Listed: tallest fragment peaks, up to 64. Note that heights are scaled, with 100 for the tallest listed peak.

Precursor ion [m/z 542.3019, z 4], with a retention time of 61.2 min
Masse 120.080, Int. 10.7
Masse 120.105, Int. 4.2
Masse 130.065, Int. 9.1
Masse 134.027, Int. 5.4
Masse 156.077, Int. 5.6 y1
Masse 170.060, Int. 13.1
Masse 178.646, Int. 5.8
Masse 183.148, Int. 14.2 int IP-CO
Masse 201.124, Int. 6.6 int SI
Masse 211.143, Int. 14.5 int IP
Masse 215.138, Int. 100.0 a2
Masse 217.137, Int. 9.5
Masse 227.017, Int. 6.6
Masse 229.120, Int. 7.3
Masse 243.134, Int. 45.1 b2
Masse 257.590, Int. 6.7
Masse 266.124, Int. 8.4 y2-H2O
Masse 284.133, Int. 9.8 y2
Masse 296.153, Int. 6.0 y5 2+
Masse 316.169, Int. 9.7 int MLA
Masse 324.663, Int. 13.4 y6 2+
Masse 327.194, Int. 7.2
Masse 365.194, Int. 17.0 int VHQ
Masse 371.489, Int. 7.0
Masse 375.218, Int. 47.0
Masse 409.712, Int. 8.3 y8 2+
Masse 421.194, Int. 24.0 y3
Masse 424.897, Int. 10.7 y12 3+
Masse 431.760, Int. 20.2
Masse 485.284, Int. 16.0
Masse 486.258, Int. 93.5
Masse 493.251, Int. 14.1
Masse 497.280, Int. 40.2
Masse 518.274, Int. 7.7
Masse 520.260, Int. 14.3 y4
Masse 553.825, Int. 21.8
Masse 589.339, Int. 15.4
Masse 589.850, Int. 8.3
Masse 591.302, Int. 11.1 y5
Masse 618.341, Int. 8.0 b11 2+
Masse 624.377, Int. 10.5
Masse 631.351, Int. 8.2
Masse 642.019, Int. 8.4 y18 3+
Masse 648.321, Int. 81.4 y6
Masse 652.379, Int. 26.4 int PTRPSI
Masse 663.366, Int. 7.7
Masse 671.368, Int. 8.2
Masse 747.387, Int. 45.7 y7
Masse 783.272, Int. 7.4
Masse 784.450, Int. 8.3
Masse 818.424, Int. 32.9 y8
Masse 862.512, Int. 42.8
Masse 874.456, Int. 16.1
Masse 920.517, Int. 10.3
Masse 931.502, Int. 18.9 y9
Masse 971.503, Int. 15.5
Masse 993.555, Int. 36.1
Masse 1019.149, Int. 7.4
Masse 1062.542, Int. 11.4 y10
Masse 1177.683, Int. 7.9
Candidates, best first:
* LEPTRPSIPIMLAVGAVHQH, 99%
Molecular formula: C97H160N28O26S
Matched intensity: 49%
Bond coverage: 12 of 19
Neutral mass: 2165.178 Da
Termini: one end was not made by the enzyme

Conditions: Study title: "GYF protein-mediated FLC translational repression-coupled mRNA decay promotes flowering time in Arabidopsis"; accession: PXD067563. Organism(s): Arabidopsis thaliana. Sample details: material: seedlings; time: 1 week old; genotype: wild type; treatment: GFP-Trap pull-down; extract: GFP-Trap immunoprecipitate, on-bead digest. Proteins were digested with trypsin. Run on Orbitrap Eclipse, fragmented with HCD.